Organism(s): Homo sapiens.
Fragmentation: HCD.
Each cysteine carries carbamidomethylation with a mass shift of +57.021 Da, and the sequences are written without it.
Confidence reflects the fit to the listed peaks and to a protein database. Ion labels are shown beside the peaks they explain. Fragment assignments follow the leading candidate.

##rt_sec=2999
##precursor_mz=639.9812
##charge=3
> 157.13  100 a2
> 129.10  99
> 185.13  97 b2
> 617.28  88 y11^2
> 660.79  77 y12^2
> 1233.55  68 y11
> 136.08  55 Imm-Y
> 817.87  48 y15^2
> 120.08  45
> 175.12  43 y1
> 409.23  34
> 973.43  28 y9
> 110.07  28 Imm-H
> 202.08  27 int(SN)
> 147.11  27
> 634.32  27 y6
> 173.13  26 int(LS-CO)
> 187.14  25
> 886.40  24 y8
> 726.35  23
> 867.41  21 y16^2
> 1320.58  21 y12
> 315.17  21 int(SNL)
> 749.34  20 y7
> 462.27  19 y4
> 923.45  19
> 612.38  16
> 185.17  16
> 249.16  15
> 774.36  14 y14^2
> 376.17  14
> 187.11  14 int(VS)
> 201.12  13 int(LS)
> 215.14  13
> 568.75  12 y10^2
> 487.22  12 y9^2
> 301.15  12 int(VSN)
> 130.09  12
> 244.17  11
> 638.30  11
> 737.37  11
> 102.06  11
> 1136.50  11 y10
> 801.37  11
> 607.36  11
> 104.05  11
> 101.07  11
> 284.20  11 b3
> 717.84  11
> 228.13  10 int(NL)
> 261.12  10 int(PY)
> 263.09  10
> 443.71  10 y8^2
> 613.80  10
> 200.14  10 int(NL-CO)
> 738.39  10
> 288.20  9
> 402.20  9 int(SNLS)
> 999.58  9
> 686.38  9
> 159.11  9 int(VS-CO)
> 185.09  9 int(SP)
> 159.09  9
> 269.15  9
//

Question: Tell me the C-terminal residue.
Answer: Residue: arginine (R).

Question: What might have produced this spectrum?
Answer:
#1 ALVSNLSPYSHDGDSLSR	very strong

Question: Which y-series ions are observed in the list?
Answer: y1, y4, y6, y7, y8, y9, y10, y11, y12, y14, y15 and y16.